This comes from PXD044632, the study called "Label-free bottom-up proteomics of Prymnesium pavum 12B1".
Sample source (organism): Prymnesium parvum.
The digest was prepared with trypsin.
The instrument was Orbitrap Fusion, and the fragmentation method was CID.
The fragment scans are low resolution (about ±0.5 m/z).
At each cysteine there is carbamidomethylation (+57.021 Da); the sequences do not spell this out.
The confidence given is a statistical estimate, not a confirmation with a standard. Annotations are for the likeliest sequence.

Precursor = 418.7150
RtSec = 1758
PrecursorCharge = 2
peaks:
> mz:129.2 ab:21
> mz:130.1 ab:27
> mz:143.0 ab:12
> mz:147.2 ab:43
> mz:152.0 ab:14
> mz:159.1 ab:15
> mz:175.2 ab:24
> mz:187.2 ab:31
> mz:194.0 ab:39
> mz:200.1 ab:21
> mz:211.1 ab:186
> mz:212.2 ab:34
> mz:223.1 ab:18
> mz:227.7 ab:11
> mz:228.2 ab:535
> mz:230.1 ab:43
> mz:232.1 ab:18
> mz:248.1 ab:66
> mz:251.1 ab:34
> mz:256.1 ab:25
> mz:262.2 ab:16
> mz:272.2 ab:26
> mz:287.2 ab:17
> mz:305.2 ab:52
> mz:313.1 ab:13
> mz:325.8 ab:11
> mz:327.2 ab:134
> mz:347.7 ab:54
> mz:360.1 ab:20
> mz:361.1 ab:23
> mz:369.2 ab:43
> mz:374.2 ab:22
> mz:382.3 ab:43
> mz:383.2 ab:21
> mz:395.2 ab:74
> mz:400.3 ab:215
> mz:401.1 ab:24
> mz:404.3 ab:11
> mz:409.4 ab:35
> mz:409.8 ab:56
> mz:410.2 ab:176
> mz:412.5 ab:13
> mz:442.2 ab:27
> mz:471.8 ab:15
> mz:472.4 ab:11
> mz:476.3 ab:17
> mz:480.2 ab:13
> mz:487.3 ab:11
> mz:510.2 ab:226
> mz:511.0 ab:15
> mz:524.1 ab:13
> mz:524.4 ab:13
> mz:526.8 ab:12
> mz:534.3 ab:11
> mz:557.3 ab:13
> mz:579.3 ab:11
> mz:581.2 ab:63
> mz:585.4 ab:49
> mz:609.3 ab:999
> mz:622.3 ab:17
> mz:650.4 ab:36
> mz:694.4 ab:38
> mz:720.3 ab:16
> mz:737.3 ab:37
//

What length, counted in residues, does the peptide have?
7 residues.

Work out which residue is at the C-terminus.
Arginine [R].

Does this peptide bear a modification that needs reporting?
No reportable modification.

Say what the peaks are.
175.2 y1, 200.1 a2, 211.1 b2-NH3, 228.2 b2, 305.2 y5^2, 327.2 b3, 369.2 y6^2, 395.2 y3, 409.8 p-H2O^2, 442.2 b4, 510.2 y4, 609.3 y5, 737.3 y6

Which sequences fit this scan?
1) VQVDYGR: firm, 99%

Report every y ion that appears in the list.
y1, y3, y4, y5 and y6.